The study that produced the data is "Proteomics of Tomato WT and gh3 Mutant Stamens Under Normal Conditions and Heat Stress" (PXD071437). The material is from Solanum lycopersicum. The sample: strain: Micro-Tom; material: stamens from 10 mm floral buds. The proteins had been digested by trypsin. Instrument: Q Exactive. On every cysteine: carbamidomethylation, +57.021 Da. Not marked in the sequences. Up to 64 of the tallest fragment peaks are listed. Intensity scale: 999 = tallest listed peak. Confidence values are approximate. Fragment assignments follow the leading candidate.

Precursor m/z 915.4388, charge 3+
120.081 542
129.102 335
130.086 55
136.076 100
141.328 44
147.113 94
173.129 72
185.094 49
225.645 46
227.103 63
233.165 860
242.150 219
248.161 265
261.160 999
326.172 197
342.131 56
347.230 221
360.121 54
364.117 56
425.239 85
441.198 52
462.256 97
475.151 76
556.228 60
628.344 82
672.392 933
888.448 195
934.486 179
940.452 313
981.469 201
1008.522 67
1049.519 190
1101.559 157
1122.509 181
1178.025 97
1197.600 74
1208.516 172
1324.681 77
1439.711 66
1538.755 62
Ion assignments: 120.081 (F immonium), 129.102 (y1-18), 130.086 (y1-17), 147.113 (y1), 227.103 (internal PE), 233.165 (a2), 242.150 (internal IQ), 248.161 (y2), 261.160 (b2), 326.172 (internal DPL), 342.131 (internal DPE), 347.230 (y3), 360.121 (internal M[Oxidation]DP), 364.117 (internal TM[Oxidation]D), 425.239 (internal PLDV), 441.198 (internal PEDV), 462.256 (y4), 556.228 (internal PEDVD), 672.392 (y6), 934.486 (y8), 940.452 (y16^2+), 1049.519 (y9), 1324.681 (y11), 1439.711 (y12), 1538.755 (y13)
Interpretation: LFIQTM[Oxidation]DPEDVDKFDFDPLDVTK [99%]
Mods: oxidation on M6
Chemical formula: C124H186N26O42S
Monoisotopic mass: 2743.2939 Da
Precursor mass error: +0.3 ppm
Matched intensity: 79%
Cleavages seen: 12 of 22
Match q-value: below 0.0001
Stretches of unproven order: L1-F2, I3-D7, P8-D10, K13-F14, F16-D17, P18-L19